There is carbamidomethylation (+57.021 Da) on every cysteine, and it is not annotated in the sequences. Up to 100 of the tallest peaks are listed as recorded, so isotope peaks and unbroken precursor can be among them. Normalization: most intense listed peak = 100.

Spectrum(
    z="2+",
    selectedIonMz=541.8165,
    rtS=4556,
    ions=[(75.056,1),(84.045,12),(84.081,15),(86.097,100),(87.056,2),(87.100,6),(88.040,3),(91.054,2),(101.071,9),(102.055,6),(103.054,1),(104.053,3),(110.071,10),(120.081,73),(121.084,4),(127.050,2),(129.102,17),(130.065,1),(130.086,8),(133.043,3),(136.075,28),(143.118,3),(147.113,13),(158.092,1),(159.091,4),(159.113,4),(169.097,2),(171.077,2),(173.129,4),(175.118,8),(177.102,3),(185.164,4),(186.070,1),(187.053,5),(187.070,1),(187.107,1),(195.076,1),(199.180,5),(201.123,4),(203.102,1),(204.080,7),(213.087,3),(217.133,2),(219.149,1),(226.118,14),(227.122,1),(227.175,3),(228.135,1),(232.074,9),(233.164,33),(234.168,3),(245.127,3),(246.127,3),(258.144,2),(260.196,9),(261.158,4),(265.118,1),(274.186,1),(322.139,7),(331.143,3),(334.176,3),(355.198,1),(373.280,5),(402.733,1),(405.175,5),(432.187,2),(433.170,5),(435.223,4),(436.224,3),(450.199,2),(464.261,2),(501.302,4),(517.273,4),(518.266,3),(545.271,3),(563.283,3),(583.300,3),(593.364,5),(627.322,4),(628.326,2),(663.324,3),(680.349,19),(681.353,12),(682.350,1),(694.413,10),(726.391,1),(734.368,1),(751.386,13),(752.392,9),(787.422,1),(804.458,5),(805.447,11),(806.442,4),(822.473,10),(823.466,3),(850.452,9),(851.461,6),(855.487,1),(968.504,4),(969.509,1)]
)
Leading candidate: FIQTGYILK
Confidence in the match: confident, 99%
Elemental formula: C53H83N11O13 | Calculated monoisotopic mass: 1081.6172 Da | Explained intensity: 60% | Source protein: Nodal modulator 3,Nodal modulator 1,Nodal modulator 2 (MEDL_1484, A0A8S3PQE1) | Taxon: Mytilus edulis | Neutral mass: 1081.618 Da
Matched peaks: 86.097 is L/I immonium | 120.081 is F immonium | 233.164 is a2 | 136.075 is Y immonium | 129.102 is y1-H2O | 84.081 is K-NH3 immonium | 147.113 is y1 | 84.045 is Q-NH3 immonium | 805.447 is y7-NH3 | 822.473 is y7 | 694.413 is y6 | 260.196 is y2 | 101.071 is Q immonium | 130.086 is y1-NH3 | 322.139 is internal TGY | 87.100 is L/I immonium isotope | 199.180 is internal IL-CO | 373.280 is y3 | 804.458 is y7-H2O | 593.364 is y5 | 435.223 is internal TGYI | 121.084 is F immonium isotope | 261.158 is b2 | 227.175 is internal IL | 234.168 is a2 isotope | 334.176 is internal GYI | 450.199 is internal QTGY | 402.733 is y7-H2O 2+

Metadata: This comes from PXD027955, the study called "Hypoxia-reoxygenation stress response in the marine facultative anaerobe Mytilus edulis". The specimen is from Mytilus edulis. The sample: material: digestive gland mitochondria; extract: phosphoprotein enrichment; treatment: hypoxia-reoxygenation (10 min anoxia, 15 min reoxygenation). Cleaved with trypsin. Data acquired on Q Exactive.